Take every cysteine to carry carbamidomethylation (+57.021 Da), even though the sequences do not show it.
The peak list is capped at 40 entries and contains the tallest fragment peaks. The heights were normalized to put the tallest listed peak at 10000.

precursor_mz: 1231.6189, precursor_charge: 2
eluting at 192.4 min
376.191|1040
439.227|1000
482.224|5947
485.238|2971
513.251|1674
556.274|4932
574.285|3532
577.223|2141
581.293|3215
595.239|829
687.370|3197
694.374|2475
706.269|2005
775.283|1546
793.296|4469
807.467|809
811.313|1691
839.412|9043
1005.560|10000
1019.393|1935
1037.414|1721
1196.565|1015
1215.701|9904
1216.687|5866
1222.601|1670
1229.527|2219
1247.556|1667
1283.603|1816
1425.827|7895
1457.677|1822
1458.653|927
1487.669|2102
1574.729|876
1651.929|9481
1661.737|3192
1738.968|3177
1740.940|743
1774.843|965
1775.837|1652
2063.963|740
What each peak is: y4 = 482.224, y5 +V = 581.293, y6 +L = 694.374, y7 +L = 807.467, y9 +PT = 1005.560, y11 +PI = 1215.701, y13 +PL = 1425.827, y15 +PE = 1651.929, y16 +S = 1738.968, b6 = 595.239, b8 +ES = 811.313, b10 +PE = 1037.414, b12 +PL = 1247.556, b14 +PI = 1457.677, b6-H2O = 577.223, b7-H2O = 706.269, b8-H2O = 793.296, b10-H2O = 1019.393, b12-H2O = 1229.527, precursor-H2O++ = 1222.601
Top hit: GTYGSEESPEPLPIPTLLVGYDK [90%]
Mods: none
Calculated mass: 2461.2264 Da
Precursor error: -1.3 ppm
Share of listed intensity explained: 61%
Bond coverage: 10 of 22
Protein match: Mediator of RNA polymerase II transcription subunit 13-like (MED13L, Q71F56)
Measured neutral mass: 2461.223 Da

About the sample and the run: The analysed material came from Homo sapiens. Sample details: strain: K562; treatment: none (nuclear proteome); extract: nuclear extract, FASP digest; method: label-free, SAX fractionation; fraction: SAX pH 3. The peptides result from digestion with trypsin. Fragmented by HCD.